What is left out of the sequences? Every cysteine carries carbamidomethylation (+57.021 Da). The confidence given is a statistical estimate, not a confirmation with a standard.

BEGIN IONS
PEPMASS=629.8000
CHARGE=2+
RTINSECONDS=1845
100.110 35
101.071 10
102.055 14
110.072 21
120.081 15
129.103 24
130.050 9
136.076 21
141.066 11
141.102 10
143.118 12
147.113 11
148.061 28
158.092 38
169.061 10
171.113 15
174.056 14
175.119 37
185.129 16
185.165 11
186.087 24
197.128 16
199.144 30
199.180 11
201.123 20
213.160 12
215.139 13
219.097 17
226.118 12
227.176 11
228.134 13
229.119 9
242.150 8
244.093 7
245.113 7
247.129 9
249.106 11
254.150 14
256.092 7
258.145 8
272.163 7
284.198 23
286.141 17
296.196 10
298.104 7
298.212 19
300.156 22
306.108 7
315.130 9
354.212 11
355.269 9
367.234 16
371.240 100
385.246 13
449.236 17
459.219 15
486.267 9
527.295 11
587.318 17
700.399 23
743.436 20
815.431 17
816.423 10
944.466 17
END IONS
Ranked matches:
  NAEEDLTDPVR | very strong
Error: +1.4 ppm; Cleavages seen: 8 of 10; Protein: Spectrin alpha chain, non-erythrocytic 1 (Sptan1, P16546); Residues: 2109-2119; Neutral mass: 1257.585 Da; Termini: one end was not made by the enzyme
Matched peaks:
| m/z | ion |
|---|---|
| 371.24 | y3 |
| 158.09 | a2 |
| 175.12 | y1 |
| 186.09 | b2 |
| 700.40 | y6 |
| 587.32 | y5 |
| 944.47 | y8 |
| 815.43 | y7 |
| 102.06 | imm. E |
| 354.21 | y3-NH3 |
| 169.06 | b2-NH3 |
| 315.13 | b3 |
| 486.27 | y4 |
| 298.10 | b3-NH3 |

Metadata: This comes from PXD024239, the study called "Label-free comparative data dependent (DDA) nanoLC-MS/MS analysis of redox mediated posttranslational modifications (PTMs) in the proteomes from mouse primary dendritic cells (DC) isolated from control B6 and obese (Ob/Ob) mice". Sampled organism(s): Mus musculus. Protease used: trypsin. Acquisition instrument: Q Exactive HF.